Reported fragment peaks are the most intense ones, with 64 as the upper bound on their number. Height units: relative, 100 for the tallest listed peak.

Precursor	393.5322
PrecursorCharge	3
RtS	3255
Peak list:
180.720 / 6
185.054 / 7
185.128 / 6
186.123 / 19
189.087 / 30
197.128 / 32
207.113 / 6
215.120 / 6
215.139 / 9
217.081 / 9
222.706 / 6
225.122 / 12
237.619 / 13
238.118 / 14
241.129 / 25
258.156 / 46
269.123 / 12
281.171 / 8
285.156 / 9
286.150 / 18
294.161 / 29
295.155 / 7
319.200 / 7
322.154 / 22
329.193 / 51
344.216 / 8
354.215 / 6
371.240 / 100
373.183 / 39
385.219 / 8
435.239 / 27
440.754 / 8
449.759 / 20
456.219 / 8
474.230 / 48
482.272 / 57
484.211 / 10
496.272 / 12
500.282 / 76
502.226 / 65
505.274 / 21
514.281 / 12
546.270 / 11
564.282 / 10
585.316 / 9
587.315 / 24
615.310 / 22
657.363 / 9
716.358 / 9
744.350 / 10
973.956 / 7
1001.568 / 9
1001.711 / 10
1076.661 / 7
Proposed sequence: SEREIELM(+15.99)R
Match probability: 0.99
Lower-ranked matches: none
Modified residues: oxidation on M8
Formula: C47H83N15O18S
Matched intensity: 53%
Bonds covered: 7 of 8
Taxon: Chlorobaculum tepidum
Neutral mass: 1177.575 Da
Order not fixed by the main ion series: M8-R9
Fragment matches: {"322.154": "y2", "435.239": "y3", "564.282": "y4", "546.270": "y8^2+", "217.081": "b2", "373.183": "b3", "502.226": "b4", "615.310": "b5", "744.350": "b6", "258.156": "y2-CH4SO", "371.240": "y3-CH4SO", "500.282": "y4-CH4SO", "514.281": "y8-CH4SO^2+", "484.211": "b4-H2O", "189.087": "a2", "474.230": "a4", "587.315": "a5", "716.358": "a6"}

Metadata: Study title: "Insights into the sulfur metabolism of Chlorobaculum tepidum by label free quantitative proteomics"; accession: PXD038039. organism=Chlorobaculum tepidum TLS. Sample conditions: material: whole cell lysate; time: 40 hours post incubation. The protease here was trypsin. Fragmentation was done with HCD.